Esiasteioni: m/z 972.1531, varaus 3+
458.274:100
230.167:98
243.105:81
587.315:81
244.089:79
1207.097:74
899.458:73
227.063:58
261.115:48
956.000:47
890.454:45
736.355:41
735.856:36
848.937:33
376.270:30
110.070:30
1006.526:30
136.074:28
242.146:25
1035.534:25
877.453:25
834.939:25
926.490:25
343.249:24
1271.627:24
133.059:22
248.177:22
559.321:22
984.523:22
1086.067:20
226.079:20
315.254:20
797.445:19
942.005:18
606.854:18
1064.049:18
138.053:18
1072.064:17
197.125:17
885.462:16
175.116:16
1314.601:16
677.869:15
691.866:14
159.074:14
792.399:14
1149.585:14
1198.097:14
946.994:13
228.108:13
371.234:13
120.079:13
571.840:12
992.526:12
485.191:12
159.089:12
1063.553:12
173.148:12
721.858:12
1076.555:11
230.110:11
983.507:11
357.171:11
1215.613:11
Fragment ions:
mz,ion
133.059,y1+ +N
261.115,y2+ +Q
343.249,b1+ +(+229.16)-I
458.274,b2+ +D
587.315,b3+ +E
797.445,b5+ +PL
926.490,b6+ +E
983.507,b7+ +G
1314.601,b10+ +SED
735.856,b11++ +R
792.399,b12++ +I
848.937,b13++ +I
899.458,b14++ +T
956.000,b15++ +I
1006.526,b16++ +T
1149.585,b19++ +GTQ
1207.097,b20++ +D
243.105,y2-H2O+
244.089,y2-NH3+
357.171,y3-NH3+
890.454,b14-H2O++
946.994,b15-H2O++
1076.555,b18-H2O++
1198.097,b20-H2O++
315.254,a1+
559.321,a3+
159.074,TG internal
230.110,TQ internal
242.146,QI internal
230.167,tag ion
736.355,b11++ isotope
Peptide matches:
  (+229.16)-IDEPLEGSEDRIITITGTQDQIQN (prob. 99%)
Elemental formula: C120[13C]4H205N32[15N]O47
Calculated monoisotopic mass: 2913.4770 Da
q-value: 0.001
Peptide ends: one end was not made by the enzyme
Residues whose order the peaks leave open: P4-L5, S8-D10, G17-Q19, Q21-I22

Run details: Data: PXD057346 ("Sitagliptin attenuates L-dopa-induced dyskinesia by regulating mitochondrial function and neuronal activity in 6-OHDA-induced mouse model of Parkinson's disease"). Taxonomy: Mus musculus. Sample conditions: run type: fraction series; material: striatum; mixed conditions: vehicle + L-dopa and sitagliptin + L-dopa; fraction: fraction 01. The sample was digested using trypsin. The instrument in this experiment was Orbitrap Exploris 240; ions were fragmented by HCD.